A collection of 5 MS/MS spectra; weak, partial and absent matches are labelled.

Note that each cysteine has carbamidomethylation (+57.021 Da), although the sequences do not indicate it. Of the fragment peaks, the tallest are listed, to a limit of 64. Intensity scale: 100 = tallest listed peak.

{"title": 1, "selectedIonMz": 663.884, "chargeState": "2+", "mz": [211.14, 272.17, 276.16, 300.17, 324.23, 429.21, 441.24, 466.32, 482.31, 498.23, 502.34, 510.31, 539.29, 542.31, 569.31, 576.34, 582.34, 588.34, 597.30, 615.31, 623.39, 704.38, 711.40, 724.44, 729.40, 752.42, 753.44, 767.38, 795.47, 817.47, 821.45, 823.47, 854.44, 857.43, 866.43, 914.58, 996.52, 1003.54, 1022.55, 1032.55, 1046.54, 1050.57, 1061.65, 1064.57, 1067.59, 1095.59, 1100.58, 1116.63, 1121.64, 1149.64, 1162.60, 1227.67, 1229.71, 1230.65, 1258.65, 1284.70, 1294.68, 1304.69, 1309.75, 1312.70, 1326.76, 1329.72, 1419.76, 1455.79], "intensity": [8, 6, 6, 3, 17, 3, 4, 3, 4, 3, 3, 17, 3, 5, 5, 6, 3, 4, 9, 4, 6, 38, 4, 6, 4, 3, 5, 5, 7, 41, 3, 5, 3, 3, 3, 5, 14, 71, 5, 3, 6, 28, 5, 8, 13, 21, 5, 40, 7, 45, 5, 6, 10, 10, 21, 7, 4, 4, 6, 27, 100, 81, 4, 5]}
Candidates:
1) PLIWIESVIEK | 99%
Assignments: 211.14 -> b2, 276.16 -> y2, 324.23 -> b3, 482.31 -> a4, 510.31 -> b4, 623.39 -> b5, 704.38 -> y6, 817.47 -> y7, 821.45 -> b7-H2O, 1003.54 -> y8, 1116.63 -> y9, 1229.71 -> y10, 1326.76 -> prec

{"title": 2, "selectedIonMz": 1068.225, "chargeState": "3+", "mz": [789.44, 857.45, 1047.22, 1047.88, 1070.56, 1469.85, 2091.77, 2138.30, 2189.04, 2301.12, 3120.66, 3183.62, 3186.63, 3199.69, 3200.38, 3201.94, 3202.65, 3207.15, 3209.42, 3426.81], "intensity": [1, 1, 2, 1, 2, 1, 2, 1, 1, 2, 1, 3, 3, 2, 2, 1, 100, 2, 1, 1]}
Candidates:
1) M(ox)TVTNDYQHLLSGSVAGLFHLLLLGNGSTK | 60%
2) none of these | 40%
Assignments: 789.44 -> y8, 1469.85 -> y14, 2301.12 -> b21, 3202.65 -> prec

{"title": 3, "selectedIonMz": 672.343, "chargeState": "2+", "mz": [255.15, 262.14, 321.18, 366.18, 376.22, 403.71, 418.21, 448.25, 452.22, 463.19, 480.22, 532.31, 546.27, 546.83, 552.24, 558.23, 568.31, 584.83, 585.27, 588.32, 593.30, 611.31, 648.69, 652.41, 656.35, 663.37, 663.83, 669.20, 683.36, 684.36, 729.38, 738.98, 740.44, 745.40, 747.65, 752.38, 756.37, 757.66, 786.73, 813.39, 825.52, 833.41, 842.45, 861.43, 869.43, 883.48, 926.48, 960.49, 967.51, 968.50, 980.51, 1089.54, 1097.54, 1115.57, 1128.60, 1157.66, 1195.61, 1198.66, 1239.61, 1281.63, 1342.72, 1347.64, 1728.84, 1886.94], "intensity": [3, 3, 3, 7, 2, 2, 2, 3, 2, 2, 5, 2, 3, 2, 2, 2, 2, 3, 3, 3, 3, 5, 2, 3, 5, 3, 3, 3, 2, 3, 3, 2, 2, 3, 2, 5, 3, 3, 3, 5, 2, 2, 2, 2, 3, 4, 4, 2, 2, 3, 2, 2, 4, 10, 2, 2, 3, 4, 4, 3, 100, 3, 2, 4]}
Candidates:
1) DIHNIYGLYVH | 99%
Assignments: 255.15 -> y2, 366.18 -> b3, 418.21 -> y3, 463.19 -> b4-NH3, 480.22 -> b4, 588.32 -> y5, 593.30 -> b5, 663.83 -> prec-NH3++, 756.37 -> b6, 813.39 -> b7, 926.48 -> b8, 1089.54 -> b9, 1115.57 -> y9

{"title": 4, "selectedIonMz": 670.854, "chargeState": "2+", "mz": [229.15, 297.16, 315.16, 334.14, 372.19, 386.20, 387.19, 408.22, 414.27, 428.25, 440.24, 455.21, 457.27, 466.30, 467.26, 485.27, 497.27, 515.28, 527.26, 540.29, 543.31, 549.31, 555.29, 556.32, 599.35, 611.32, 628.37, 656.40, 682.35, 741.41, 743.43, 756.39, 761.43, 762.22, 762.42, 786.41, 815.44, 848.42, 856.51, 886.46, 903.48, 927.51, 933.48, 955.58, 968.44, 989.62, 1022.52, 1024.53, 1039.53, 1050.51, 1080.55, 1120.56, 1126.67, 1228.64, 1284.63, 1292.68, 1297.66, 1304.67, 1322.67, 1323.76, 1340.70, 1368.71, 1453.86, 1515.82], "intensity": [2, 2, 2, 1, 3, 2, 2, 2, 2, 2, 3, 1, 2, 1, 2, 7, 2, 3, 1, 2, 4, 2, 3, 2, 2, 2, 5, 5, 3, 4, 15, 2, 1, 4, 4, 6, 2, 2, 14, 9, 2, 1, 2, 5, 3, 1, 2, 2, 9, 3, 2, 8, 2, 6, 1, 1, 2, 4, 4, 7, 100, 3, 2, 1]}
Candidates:
1) STLHSFIFFNK | 70%
2) none of these | 30%
Assignments: 408.22 -> y3, 555.29 -> y4, 786.41 -> b7, 815.44 -> y6, 933.48 -> b8, 1022.52 -> y8-NH3, 1039.53 -> y8, 1080.55 -> b9, 1340.70 -> prec

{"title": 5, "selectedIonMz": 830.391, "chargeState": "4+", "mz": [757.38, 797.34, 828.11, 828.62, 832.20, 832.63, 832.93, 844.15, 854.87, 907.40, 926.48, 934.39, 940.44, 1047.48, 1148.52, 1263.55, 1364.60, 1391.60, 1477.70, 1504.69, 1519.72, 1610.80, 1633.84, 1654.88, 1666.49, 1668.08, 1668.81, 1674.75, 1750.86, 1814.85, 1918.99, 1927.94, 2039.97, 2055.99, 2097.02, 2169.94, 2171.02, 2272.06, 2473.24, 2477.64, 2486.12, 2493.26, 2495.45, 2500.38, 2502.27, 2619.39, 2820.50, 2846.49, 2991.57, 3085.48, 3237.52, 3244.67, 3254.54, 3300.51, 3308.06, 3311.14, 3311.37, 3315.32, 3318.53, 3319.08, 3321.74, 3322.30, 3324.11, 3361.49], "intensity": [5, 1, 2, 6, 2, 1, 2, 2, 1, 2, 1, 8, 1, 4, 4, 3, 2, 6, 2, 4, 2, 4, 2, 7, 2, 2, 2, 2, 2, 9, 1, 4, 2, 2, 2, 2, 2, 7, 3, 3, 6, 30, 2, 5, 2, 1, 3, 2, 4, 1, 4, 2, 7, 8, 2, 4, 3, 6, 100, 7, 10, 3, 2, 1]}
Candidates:
1) GSSHNWQHITDQIGM(ox)FCFTGLKPEQVER | 90%
Assignments: 757.38 -> y6, 797.34 -> b7, 854.87 -> b15++, 934.39 -> b8, 1047.48 -> b9, 1148.52 -> b10, 1263.55 -> b11, 1391.60 -> b12, 1504.69 -> b13, 1610.80 -> y13, 1750.86 -> y15-CH4SO, 1814.85 -> y15, 1927.94 -> y16, 2055.99 -> y17, 2171.02 -> y18, 2272.06 -> y19, 3318.53 -> prec

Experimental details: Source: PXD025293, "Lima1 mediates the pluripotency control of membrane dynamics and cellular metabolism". The material is from Mus musculus. Protease: trypsin. Spectra were acquired on timsTOF Pro. Peaks come from MaxQuant's processed lists, in which most multiply charged fragments are given as 1+.